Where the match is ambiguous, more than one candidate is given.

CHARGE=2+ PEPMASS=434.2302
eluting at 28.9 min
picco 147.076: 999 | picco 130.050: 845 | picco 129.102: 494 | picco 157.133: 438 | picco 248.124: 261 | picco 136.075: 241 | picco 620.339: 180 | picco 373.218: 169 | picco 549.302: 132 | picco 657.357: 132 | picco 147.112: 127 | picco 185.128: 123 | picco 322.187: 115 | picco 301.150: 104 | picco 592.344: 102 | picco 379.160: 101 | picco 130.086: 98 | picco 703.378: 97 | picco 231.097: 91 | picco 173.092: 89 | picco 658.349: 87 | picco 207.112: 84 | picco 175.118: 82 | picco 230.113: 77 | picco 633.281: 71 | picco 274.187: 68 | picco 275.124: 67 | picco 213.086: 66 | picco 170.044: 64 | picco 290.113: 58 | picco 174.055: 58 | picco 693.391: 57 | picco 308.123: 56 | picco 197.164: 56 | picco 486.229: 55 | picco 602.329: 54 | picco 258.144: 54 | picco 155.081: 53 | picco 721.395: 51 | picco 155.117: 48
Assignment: KLGSYATQ [probable]
Modified residues: none; Chemical formula: C38H62N10O13; Theoretical neutral mass: 866.4498 Da; Error: -4.5 ppm; Share of listed intensity explained: 58%; Bonds covered: 3 of 7; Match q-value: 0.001; Protein's organism: Marchantia polymorpha; Order taken from the database: K1-Y5
Explained peaks: 147.076 -> y1, 130.050 -> y1-NH3, 248.124 -> y2, 136.075 -> Imm-Y, 620.339 -> b6, 549.302 -> b5, 301.150 -> y3-H2O, 592.344 -> a6, 379.160 -> int. GSYA, 703.378 -> b7-H2O, 231.097 -> y2-NH3, 173.092 -> int. AT, 230.113 -> y2-H2O, 290.113 -> int. GSY-H2O, 308.123 -> int. GSY, 602.329 -> b6-H2O, 258.144 -> int. LGS, 155.081 -> int. AT-H2O

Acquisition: Organism(s): Marchantia polymorpha. Digestion enzyme: trypsin. The peptide ions were fragmented by HCD; the mass spectrometer was Orbitrap Exploris 480.